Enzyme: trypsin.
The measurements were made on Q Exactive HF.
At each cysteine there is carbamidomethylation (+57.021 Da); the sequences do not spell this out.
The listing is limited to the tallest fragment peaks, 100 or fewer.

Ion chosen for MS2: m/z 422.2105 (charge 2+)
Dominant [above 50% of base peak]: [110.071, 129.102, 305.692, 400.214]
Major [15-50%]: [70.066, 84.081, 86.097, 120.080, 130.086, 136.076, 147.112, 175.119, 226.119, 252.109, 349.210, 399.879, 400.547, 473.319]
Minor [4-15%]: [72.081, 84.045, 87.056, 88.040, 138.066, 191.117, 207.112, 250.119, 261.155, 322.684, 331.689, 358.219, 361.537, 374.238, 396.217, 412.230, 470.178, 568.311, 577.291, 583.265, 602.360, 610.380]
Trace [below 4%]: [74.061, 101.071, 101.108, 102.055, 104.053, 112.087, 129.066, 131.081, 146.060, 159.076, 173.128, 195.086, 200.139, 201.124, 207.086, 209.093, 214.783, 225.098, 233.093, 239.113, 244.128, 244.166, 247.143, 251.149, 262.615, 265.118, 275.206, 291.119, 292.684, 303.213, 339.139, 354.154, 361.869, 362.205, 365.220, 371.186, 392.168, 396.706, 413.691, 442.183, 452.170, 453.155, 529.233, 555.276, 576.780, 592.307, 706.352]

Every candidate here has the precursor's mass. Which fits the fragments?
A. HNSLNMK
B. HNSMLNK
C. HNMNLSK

(B)
Matched b and y ions stand at 5 for A, 9 for B and 4 for C.

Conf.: very strong
What each peak is: imm K-NH3 84.081 | imm L/I 86.097 | imm N 87.056 | imm K 101.108 | imm M 104.053 | imm H 110.071 | y1-H2O 129.102 | y1-NH3 130.086 | y1 147.112 | y2-NH3 244.128 | b2 252.109 | y2 261.155 | b3 339.139 | y3 374.238 | p-NH3++ 413.691 | a4 442.183 | b4-H2O 452.170 | b4-NH3 453.155 | b4 470.178 | b5 583.265 | y5 592.307 | y6 706.352